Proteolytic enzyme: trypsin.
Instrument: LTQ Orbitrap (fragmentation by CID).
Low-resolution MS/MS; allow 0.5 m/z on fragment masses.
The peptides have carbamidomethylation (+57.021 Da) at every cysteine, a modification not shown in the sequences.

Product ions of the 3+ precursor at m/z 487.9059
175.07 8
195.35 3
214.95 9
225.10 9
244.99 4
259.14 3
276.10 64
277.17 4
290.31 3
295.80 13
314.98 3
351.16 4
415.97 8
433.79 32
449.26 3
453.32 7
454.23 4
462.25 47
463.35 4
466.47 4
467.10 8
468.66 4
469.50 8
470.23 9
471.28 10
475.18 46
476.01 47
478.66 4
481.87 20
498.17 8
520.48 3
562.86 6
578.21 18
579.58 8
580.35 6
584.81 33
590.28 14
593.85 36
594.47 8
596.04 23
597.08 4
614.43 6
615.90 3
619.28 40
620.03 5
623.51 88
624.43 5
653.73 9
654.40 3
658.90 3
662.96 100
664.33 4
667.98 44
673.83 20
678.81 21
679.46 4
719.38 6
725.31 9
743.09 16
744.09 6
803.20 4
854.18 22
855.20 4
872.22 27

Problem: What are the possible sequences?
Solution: HSIEEFEKGETR
Chance of being right: 99%
Other contenders: nothing close

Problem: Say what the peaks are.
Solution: 175.07 [y1]; 225.10 [b2]; 276.10 [y2]; 295.80 [y5^2+]; 433.79 [y7^2+]; 449.26 [b4-H2O]; 462.25 [y4]; 463.35 [y4 M+1]; 467.10 [b4]; 481.87 [precursor-H2O^3+]; 498.17 [y8^2+]; 562.86 [y9^2+]; 578.21 [b5-H2O]; 584.81 [b10-H2O^2+]; 590.28 [y5]; 593.85 [b10^2+]; 596.04 [b5]; 597.08 [b5 M+1]; 619.28 [y10^2+]; 653.73 [y11-H2O^2+]; 662.96 [y11^2+]; 719.38 [y6]; 725.31 [b6-H2O]; 743.09 [b6]; 744.09 [b6 M+1]; 872.22 [b7]

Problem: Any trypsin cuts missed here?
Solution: 1 found, after K8.